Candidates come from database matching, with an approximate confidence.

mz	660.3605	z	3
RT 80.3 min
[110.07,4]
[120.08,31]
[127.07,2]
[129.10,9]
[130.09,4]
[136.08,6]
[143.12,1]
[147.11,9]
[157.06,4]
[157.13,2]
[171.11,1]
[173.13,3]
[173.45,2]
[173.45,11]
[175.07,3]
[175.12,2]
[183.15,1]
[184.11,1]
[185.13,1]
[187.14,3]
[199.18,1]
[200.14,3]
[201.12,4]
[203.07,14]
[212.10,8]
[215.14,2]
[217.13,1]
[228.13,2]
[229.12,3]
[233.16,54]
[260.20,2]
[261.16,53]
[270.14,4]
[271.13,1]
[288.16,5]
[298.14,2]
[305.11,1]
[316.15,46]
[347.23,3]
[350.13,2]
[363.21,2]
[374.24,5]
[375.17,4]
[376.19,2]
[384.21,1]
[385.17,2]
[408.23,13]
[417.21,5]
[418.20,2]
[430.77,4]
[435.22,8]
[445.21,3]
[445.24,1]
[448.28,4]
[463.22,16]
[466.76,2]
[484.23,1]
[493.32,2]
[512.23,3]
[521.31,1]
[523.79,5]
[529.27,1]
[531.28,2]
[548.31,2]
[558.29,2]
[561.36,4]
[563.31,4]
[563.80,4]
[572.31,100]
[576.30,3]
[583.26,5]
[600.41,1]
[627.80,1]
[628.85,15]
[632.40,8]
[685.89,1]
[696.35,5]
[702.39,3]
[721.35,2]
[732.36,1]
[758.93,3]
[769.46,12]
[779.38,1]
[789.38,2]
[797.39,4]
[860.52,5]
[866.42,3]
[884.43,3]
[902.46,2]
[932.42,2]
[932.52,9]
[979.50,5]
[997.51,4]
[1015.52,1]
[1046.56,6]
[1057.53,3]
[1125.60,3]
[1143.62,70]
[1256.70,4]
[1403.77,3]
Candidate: SDLFIFIPNYHALTSLK, almost certain
Theoretical neutral mass: 1978.0564 Da; Mass error: +1.7 ppm; Share of listed intensity explained: 85%; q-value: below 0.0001; Measured neutral mass: 1978.060 Da
Assigned peaks:
mz,ion
572.31,y(10)++
1143.62,y(10)
233.16,int(LF-CO)
261.16,int(LF)
316.15,b(3)
120.08,Imm-F
463.22,b(4)
628.85,y(11)++
203.07,b(2)
408.23,int(FIF)
769.46,y(7)
129.10,y(1)-H2O
932.52,y(8)
147.11,y(1)
435.22,a(4)
212.10,int(PN)
632.40,y(6)
1046.56,y(9)
136.08,Imm-Y
696.35,int(PNYHAL)
288.16,a(3)
523.79,y(9)++
374.24,int(LFI)
583.26,int(PNYHA)
375.17,int(PNY)
561.36,y(5)
110.07,Imm-H
563.80,y(10)-NH3++
563.31,y(10)-H2O++
1256.70,y(11)
130.09,y(1)-NH3
201.12,int(SL)
448.28,y(4)
175.07,a(2)
173.13,int(SL-CO)
512.23,int(PNYH)
1125.60,y(10)-H2O
187.14,int(LT-CO)
445.21,b(4)-H2O
576.30,b(5)
702.39,y(12)++
347.23,y(3)
1403.77,y(12)
758.93,y(13)++
229.12,int(DL)
260.20,y(2)
298.14,b(3)-H2O
215.14,int(LT)
466.76,y(8)++
548.31,a(5)
376.19,int(DLF)
558.29,b(5)-H2O
157.13,int(AL-CO)
185.13,int(AL)
521.31,int(LFIF)
184.11,int(PN-CO)

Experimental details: Species listed for the study: Sulfurospirillum multivorans and Sulfurospirillum cavolei NBRC 109482. Cleaved with trypsin. Precursors were fragmented using HCD; instrument: Orbitrap Fusion.